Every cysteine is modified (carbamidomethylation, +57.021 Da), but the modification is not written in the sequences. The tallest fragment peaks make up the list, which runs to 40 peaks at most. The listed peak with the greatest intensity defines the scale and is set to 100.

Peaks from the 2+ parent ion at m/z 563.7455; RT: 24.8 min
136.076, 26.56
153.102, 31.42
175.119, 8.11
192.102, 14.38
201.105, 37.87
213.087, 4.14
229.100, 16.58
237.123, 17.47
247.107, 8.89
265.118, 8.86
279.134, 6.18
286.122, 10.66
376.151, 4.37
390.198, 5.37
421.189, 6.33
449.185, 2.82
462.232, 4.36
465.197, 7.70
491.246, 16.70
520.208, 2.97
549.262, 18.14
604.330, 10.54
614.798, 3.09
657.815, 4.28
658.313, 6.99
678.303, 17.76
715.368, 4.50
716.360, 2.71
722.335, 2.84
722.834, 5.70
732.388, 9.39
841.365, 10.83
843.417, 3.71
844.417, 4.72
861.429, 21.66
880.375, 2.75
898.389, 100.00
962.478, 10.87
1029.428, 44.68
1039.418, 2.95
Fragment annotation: 136.076: imm(Y), 175.119: y1, 201.105: a2, 229.100: b2, 286.122: b3, 421.189: y7(2+), 449.185: b4, 462.232: y4, 549.262: y5, 678.303: y6, 841.365: y7, 880.375: y8-H2O, 898.389: y8, 1029.428: y9
Interpretation: PMGYESSAER
Est. probability: 99%
Could also be: none in contention
Modified residues: none
Calculated mass: 1125.4761 Da
Error: +0.3 ppm
Matched intensity: 58%
Protein: Ubiquitin-conjugating enzyme E2 G2 (UBE2G2, P60604)
Position in protein: 100-109
Species: Homo sapiens
Neutral mass: 1125.476 Da
Residues the ladder does not order: S7-E9

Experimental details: Sample origin: Homo sapiens. Fragmentation | HCD.